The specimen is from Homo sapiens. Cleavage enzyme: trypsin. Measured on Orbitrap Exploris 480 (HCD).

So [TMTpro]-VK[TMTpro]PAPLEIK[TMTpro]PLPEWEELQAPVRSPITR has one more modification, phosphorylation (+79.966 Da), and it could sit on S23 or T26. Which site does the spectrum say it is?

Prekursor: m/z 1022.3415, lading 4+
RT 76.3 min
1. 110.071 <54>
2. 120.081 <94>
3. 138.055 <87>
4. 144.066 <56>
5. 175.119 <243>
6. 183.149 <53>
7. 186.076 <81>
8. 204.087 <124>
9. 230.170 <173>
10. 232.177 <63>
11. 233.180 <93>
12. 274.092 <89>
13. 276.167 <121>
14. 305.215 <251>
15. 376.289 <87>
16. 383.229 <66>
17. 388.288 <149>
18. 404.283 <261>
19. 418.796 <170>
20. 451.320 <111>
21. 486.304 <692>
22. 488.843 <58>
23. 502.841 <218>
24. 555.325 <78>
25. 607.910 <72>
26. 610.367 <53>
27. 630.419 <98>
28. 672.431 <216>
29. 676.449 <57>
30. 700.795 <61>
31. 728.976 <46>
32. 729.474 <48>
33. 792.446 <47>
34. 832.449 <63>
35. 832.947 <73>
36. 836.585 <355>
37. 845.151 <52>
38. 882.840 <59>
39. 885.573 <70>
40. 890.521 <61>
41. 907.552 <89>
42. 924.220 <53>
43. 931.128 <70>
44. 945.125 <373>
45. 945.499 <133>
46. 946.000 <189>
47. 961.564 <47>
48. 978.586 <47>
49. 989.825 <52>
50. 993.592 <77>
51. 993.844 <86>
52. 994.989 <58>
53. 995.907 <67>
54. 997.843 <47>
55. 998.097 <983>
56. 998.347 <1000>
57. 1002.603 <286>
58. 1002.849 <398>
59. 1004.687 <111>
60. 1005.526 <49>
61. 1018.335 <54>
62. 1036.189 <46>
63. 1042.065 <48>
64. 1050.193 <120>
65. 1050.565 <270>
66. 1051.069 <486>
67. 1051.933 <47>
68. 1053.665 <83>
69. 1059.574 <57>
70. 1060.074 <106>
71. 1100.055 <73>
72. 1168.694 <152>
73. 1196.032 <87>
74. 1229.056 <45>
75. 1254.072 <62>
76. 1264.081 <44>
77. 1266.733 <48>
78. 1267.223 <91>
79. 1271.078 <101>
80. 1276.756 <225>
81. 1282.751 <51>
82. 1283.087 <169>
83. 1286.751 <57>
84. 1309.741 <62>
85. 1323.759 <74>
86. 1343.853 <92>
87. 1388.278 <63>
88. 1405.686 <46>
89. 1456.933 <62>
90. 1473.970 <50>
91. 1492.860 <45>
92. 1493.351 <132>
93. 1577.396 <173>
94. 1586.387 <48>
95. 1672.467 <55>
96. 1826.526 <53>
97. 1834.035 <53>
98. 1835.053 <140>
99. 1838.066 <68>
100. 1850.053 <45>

S23, not T26, is consistent with y(2) at 276.167 and y(4) at 486.304. With the modification at S23, the peptide reads [TMTpro]-VK[TMTpro]PAPLEIK[TMTpro]PLPEWEELQAPVRS[Phospho]PITR.

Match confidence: 99%
Matched peaks:
m/z 175.119: y(1)
m/z 276.167: y(2)
m/z 486.304: y(4)
m/z 1005.526: y(8)
m/z 404.283: b(1)
m/z 836.585: b(2)
m/z 418.796: b(2)(2+)
m/z 502.841: b(4)(2+)
m/z 607.910: b(6)(2+)
m/z 1343.853: b(7)
m/z 672.431: b(7)(2+)
m/z 1456.933: b(8)
m/z 728.976: b(8)(2+)
m/z 945.125: b(9)(2+)
m/z 630.419: b(9)(3+)
m/z 1050.193: b(11)(2+)
m/z 555.325: y(5)-98
m/z 907.552: y(8)-98
m/z 978.586: y(9)-98
m/z 610.367: y(11)-98(2+)
m/z 832.449: y(14)-98(2+)
m/z 945.499: y(16)-98(2+)
m/z 1050.565: y(18)-98(2+)
m/z 1492.860: y(23)-98(2+)
m/z 376.289: a(1)
m/z 997.843: precursor-98(4+)
m/z 885.573: internal PLEIK[TMTpro]
m/z 305.215: cleaved tag
m/z 729.474: b(8)(2+)+i
m/z 832.947: y(14)-98(2+)+i
m/z 946.000: y(16)-98(2+)+i
m/z 1051.069: y(18)-98(2+)+i
m/z 1493.351: y(23)-98(2+)+i